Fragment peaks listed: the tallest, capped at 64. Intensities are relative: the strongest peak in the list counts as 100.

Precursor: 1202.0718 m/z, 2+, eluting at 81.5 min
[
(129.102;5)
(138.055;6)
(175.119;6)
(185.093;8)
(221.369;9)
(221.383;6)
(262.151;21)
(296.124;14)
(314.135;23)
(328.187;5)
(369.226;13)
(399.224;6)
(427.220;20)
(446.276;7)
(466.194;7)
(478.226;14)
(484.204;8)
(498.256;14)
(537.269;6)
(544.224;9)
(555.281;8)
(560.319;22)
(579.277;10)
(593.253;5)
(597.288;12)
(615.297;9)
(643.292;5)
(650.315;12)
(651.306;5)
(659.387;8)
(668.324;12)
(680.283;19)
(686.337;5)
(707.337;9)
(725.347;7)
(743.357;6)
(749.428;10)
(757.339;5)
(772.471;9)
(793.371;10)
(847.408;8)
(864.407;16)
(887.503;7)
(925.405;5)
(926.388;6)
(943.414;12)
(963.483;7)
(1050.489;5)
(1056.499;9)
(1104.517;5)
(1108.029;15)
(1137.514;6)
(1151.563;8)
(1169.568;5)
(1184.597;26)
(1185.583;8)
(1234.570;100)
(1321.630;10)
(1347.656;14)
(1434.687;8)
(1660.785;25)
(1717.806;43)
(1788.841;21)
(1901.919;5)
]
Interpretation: STPSELAGPESLPSWALSDTDSR - 0.99
Modified residues: none | Precursor mass error: +2.2 ppm | Share of listed intensity explained: 64% | Bond coverage: 17 of 22 | Measured neutral mass: 2402.129 Da | Residues whose order the peaks leave open: S1-T2, P3-E5, P9-E10, T20-D21
Identified fragments: y1 175.12 | int(PS) 185.09 | y2 262.15 | int(PSE-H2O) 296.12 | int(PSE) 314.14 | int(PSEL) 427.22 | y4 478.23 | b5-H2O 484.20 | int(PSELA) 498.26 | int(PSELAG) 555.28 | y5 593.25 | b6-H2O 597.29 | b6 615.30 | b7-H2O 668.32 | y6 680.28 | b7 686.34 | b8-H2O 725.35 | b8 743.36 | y7 793.37 | y8 864.41 | y9 1050.49 | y21++ 1108.03 | y10 1137.51 | b12-H2O 1151.56 | b12 1169.57 | y11 1234.57 | y12 1347.66 | y13 1434.69 | y15 1660.79 | y16 1717.81 | y17 1788.84 | y18 1901.92

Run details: The sample was prepared from Homo sapiens. Recorded for this sample: material: bladder tissue; method: LC-MS/MS, Q Exactive HF. Fragmentation | HCD.